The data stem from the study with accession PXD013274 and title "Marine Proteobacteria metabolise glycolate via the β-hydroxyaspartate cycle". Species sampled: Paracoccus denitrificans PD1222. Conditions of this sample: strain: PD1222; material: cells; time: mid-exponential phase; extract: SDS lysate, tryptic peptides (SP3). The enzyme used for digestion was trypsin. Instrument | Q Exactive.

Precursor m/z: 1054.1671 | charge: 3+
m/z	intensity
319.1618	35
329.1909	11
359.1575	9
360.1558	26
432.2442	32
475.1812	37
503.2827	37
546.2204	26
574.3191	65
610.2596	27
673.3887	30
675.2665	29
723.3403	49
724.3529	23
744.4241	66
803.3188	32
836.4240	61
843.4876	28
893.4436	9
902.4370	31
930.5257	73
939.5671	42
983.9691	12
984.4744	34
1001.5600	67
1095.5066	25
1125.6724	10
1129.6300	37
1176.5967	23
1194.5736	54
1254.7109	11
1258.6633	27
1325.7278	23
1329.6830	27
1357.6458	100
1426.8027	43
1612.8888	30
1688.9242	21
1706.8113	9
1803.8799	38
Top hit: GHETGQIIGSDVYPFDDAEQASVAVAALDGK, 90%
Molecular formula: C137H210N36O50
Calculated monoisotopic mass: 3159.4997 Da
Mass error: -6.4 ppm
Matched intensity: 76%
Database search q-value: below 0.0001
Protein's organism: Paracoccus denitrificans
Measured neutral mass: 3159.479 Da
Order taken from the database: G1-Q6, S10-D11, F15-D17, D29-K31
Peak identities: 319.1618 = y3, 359.1575 = int. GSDV, 360.1558 = int. PFD, 432.2442 = y4, 475.1812 = int. PFDD, 503.2827 = y5, 546.2204 = int. PFDDA, 574.3191 = y6, 610.2596 = b6, 673.3887 = y7, 723.3403 = b7, 744.4241 = y8, 836.4240 = b8, 843.4876 = y9, 893.4436 = b9, 902.4370 = y18++, 930.5257 = y10, 983.9691 = y19++, 1001.5600 = y11, 1095.5066 = b11, 1129.6300 = y12, 1194.5736 = b12, 1258.6633 = y13, 1329.6830 = y14, 1357.6458 = b13, 1706.8113 = y17, 1803.8799 = y18
Likely interfering peptide: QVGVISVTAESVPLVSTLPGR [z=2] - 329.1909 = y3, 939.5671 = y9, 1254.7109 = y12, 1612.8888 = y16